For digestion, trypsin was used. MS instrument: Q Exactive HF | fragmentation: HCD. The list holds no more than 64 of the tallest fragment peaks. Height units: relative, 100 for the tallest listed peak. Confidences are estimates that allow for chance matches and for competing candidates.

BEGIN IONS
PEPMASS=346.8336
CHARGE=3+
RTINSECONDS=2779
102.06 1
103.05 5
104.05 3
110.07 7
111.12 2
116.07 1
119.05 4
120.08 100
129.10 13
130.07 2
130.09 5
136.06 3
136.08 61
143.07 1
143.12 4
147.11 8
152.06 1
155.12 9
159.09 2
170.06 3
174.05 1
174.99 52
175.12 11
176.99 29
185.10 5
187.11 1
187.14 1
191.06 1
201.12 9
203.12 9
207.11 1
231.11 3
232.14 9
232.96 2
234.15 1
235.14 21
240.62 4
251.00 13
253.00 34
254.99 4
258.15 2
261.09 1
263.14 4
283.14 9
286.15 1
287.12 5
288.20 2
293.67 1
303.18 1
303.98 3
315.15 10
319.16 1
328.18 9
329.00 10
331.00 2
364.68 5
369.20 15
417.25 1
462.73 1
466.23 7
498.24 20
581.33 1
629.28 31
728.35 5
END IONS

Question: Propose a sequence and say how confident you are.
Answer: FYVMEHGR
Match confidence: secure
Alternative assignments: none

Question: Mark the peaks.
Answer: 102.06 imm(E); 104.05 imm(M); 110.07 imm(H); 120.08 imm(F); 136.08 imm(Y); 175.12 y1; 185.10 y3^2+; 203.12 int VM-CO; 231.11 int VM; 232.14 y2; 235.14 int YV-CO; 240.62 y4-H2O^2+; 261.09 int ME; 263.14 int YV; 283.14 a2; 315.15 y5^2+; 364.68 y6^2+; 369.20 y3; 498.24 y4; 629.28 y5; 728.35 y6